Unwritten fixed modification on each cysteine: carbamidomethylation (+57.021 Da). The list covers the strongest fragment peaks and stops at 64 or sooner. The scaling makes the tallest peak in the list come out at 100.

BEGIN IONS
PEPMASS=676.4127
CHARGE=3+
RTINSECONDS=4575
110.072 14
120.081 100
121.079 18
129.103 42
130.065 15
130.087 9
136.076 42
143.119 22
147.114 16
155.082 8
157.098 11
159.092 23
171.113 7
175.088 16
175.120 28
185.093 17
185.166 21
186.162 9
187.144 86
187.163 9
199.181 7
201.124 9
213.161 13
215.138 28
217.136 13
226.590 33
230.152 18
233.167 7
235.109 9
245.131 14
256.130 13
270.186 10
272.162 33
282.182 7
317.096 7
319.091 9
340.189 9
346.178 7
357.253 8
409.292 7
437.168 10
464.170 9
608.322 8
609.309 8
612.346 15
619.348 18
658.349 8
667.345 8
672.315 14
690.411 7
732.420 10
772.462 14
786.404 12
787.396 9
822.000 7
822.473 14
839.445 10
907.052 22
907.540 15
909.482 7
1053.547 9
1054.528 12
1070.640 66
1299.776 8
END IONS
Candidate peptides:
1. TLGLVMLTKPQIIPSIFR - 90%
Modified residues: none; Share of listed intensity explained: 38%; Cleavages seen: 8 of 17; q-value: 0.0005; Neutral mass: 2026.216 Da
Peak assignments:
ion	m/z
immonium F	120.08
y1	175.12
a2	187.14
b2	215.14
b3	272.16
internal-MLT	346.18
y5	619.35
y13²⁺	772.46
y14²⁺	822.00
y16²⁺	907.05
y9	1070.64
y11	1299.78

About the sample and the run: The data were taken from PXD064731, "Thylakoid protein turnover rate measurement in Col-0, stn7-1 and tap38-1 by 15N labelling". The analysed material came from Arabidopsis thaliana. The sample: strain: Col-0; genotype: wild type; treatment: 15N metabolic labelling. Proteins were subjected to digestion with trypsin. For these measurements the instrument was Orbitrap Exploris 240 and fragmentation was done by HCD.